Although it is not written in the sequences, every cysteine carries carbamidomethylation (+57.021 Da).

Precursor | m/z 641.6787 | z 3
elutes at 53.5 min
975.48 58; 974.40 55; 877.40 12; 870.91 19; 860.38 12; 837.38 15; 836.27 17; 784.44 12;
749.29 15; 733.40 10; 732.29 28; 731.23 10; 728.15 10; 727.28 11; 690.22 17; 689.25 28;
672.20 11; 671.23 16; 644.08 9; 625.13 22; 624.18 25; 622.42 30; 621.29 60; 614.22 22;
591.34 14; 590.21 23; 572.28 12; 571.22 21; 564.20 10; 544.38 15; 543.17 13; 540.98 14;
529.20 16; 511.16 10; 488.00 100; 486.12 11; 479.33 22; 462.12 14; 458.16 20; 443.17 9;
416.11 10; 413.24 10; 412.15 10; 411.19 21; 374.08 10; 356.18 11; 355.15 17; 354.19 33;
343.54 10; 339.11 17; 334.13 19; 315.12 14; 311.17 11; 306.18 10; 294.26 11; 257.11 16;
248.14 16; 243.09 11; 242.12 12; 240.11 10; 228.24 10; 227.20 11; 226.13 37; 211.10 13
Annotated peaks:
  248.14 y2
  334.13 b2
  411.19 y3
  462.12 b3
  488.00 y8++
  544.38 y9++
  590.21 b4
  621.29 y5
  622.42 y5 M+1
  671.23 b5-H2O
  689.25 b5
  732.29 y6-NH3
  733.40 y6-NH3 M+1
  749.29 y6
  836.27 b6
  877.40 y7
  974.40 y8
Candidates:
- FWQQVFLPQQPIYTK: very strong
Mods: none
Theoretical neutral mass: 1922.0091 Da
Precursor error: +2.7 ppm
Bonds covered: 11 of 14
Taxon: Bacillus subtilis
Precursor neutral mass: 1922.014 Da
Stretches of unproven order: F1-W2, P11-I12, T14-K15

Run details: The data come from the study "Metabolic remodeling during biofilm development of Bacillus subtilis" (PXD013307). The material is from Bacillus subtilis subsp. subtilis NCIB 3610 = ATCC 6051 = DSM 10. Conditions of this sample: strain: NCIB 3610; material: pellicle biofilm cells; time: 32 h. Cleavage enzyme: trypsin. How were the ions fragmented? By HCD. The fragment scans are low resolution (about ±0.5 m/z).